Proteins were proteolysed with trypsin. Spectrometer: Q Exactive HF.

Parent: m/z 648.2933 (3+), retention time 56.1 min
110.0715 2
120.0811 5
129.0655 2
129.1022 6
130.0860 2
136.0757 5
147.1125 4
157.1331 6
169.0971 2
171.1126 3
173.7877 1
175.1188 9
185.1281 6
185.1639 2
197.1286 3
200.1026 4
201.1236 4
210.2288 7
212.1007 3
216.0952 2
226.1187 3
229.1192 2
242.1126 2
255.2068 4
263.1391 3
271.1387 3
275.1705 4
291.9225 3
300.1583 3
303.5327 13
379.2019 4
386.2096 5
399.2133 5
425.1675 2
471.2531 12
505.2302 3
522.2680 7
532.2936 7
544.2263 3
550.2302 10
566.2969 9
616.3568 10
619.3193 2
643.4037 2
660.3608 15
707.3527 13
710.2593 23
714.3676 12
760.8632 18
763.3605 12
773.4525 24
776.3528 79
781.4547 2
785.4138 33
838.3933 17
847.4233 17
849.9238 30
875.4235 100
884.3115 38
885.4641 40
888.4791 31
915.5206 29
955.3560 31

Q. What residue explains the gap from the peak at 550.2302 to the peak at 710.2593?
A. The separation is 160.0291, consistent with cysteine (C) with carbamidomethylation at residue mass 160.0306.

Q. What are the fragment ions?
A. y1 +R = 175.1188, y4 +MED = 550.2302, y5 +C(cam) = 710.2593, y7 +SS = 884.3115, y8 +A = 955.3560, b2 +DI = 229.1192, b4 +RF = 532.2936, b6 +DE = 776.3528, b7 +V = 875.4235, a2 = 201.1236, internal LA-CO = 157.1331, internal LA = 185.1281, imm(F) = 120.0811

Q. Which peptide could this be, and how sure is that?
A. {"DIRFDEVLASSC(cam)MEDR": "99%"}

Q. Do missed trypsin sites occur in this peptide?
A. 1, located after R3.

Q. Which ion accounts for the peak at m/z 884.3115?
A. Peak at m/z 884.3115, assigned y7: the last 7 residues (SSCMEDR), charge 1+.

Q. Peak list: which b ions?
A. b2, b4, b6 and b7.